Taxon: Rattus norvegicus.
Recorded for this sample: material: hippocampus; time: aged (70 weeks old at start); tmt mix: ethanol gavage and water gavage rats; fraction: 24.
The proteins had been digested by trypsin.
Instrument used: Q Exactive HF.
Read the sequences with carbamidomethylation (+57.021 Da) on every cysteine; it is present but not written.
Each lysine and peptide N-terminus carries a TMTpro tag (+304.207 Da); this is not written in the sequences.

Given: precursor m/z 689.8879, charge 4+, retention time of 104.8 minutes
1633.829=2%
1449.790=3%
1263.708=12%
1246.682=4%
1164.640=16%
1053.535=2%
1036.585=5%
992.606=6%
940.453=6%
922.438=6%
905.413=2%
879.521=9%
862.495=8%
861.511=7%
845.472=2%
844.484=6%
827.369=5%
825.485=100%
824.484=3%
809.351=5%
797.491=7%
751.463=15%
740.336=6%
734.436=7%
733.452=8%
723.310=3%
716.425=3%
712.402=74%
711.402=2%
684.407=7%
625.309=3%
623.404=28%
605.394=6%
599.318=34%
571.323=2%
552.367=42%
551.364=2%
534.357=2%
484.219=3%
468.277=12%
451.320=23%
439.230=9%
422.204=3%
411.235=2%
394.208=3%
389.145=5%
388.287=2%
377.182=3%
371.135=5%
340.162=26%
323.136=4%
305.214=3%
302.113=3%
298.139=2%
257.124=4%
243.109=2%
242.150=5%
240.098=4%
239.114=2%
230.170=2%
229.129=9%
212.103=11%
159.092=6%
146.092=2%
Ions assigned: 451.32 [y1 +K], 552.37 [y2 +T], 623.40 [y3 +A], 751.46 [y4 +Q], 879.52 [y5 +Q], 992.61 [y6 +I], 468.28 [b1 +Y], 599.32 [b2 +M], 712.40 [b3 +L], 825.49 [b4 +L], 1036.59 [b6 +PN], 1164.64 [b7 +Q], 1263.71 [b8 +V], 1449.79 [b9 +W], 534.36 [y2-H2O], 605.39 [y3-H2O], 733.45 [y4-H2O], 734.44 [y4-NH3], 861.51 [y5-H2O], 862.50 [y5-NH3], 1246.68 [b8-NH3], 1633.83 [b11-H2O], 571.32 [a2], 684.41 [a3], 797.49 [a4], 212.10 [int PN], 229.13 [int QQ-CO], 242.15 [int IQ], 243.11 [int NQ], 257.12 [int QQ], 302.11 [int WD], 340.16 [int PNQ], 371.14 [int WDS-H2O], 389.15 [int WDS], 439.23 [int PNQV], 625.31 [int PNQVW], 740.34 [int PNQVWD], 159.09 [Imm-W], 305.21 [whole tag]
Sequences that fit:
- YMLLPNQVWDSIIQQATK (very strong, 99%)
Calculated mass: 2755.5228 Da
Precursor error: -0.1 ppm
Bonds covered: 14 of 17
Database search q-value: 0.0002